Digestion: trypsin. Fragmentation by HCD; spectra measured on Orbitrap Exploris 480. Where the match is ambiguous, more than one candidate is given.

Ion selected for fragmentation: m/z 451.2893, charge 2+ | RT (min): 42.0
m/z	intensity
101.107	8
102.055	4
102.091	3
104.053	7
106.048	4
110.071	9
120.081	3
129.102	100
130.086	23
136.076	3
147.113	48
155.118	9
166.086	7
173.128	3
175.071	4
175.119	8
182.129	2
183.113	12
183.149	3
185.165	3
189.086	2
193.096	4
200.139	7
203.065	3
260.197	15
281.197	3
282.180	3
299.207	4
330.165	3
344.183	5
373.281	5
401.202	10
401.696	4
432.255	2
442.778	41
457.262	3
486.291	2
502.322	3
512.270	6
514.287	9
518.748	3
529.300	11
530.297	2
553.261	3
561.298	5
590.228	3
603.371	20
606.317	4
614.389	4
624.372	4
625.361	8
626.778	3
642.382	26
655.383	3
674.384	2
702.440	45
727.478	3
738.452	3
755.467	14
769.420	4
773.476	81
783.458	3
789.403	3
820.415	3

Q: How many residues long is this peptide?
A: 8 residues long.

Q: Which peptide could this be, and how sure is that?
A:
1) KAVTEIIK - 99%

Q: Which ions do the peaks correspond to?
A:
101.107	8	a1+
102.055	4	immonium E
102.091	3	unknown
104.053	7	unknown
106.048	4	unknown
110.071	9	unknown
120.081	3	unknown
129.102	100	y1-H2O+
130.086	23	y1-NH3+
136.076	3	unknown
147.113	48	y1+
155.118	9	unknown
166.086	7	unknown
173.128	3	unknown
175.071	4	unknown
175.119	8	unknown
182.129	2	b2-H2O+
183.113	12	b2-NH3+
183.149	3	unknown
185.165	3	unknown
189.086	2	unknown
193.096	4	unknown
200.139	7	b2+
203.065	3	unknown
260.197	15	y2+
281.197	3	b3-H2O+
282.180	3	b3-NH3+
299.207	4	b3+
330.165	3	int. VTE
344.183	5	int. TEI
373.281	5	y3+
401.202	10	int. AVTE
401.696	4	unknown
432.255	2	unknown
442.778	41	prec-NH3++
457.262	3	int. TEII
486.291	2	unknown
502.322	3	y4+
512.270	6	b5-NH3+
514.287	9	unknown
518.748	3	unknown
529.300	11	b5+
530.297	2	unknown
553.261	3	unknown
561.298	5	unknown
590.228	3	unknown
603.371	20	y5+
606.317	4	unknown
614.389	4	a6+
624.372	4	b6-H2O+
625.361	8	b6-NH3+
626.778	3	unknown
642.382	26	b6+
655.383	3	unknown
674.384	2	unknown
702.440	45	y6+
727.478	3	unknown
738.452	3	unknown
755.467	14	b7+
769.420	4	unknown
773.476	81	y7+
783.458	3	unknown
789.403	3	unknown
820.415	3	unknown

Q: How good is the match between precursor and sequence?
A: Calculated m/z 451.2895 implies an error of -0.4 ppm.

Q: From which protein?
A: Lon protease (lon, Q1MIM5, Rhizobium johnstonii), residues 556 to 563; it is shared, with other genes numbering 1.

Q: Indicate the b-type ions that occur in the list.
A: b2, b3, b5, b6 and b7.